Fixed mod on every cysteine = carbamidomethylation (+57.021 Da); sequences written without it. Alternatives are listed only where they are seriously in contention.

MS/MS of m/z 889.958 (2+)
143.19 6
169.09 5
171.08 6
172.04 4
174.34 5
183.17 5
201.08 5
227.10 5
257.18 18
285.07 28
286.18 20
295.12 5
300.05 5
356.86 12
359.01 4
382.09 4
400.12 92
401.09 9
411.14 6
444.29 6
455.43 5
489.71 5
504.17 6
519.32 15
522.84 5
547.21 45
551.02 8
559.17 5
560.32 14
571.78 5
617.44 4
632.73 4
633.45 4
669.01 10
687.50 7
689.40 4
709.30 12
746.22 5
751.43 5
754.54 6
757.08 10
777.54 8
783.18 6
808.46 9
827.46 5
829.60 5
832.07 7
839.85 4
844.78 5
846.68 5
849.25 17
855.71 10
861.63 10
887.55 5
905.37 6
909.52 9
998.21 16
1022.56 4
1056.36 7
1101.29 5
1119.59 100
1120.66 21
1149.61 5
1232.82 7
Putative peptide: (+43.01)-AGIDFLPLTVNYQER (strong, 90%)
Formula: C80H123N21O25 | Explained intensity: 55% | Cleavages seen: 8 of 14 | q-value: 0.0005 | Observed mass: 1777.901 Da
Matched peaks:
a3	257.18
b3	285.07
b4-H2O	382.09
b4	400.12
b4 iso1	401.09
y7²⁺	455.43
a5	519.32
b5	547.21
y9²⁺	560.32
y5	709.30
y6	808.46
y7	909.52
y8	1022.56
y9	1119.59
y9 iso1	1120.66
y10	1232.82

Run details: Sample source (organism): Methylorubrum extorquens PA1. Experimental condition: strain: PA1; material: bacterial cells. The proteins had been digested by trypsin. The instrument in this experiment was Orbitrap Fusion; ions were fragmented by HCD. MS2 resolution: low (0.5 m/z tolerance).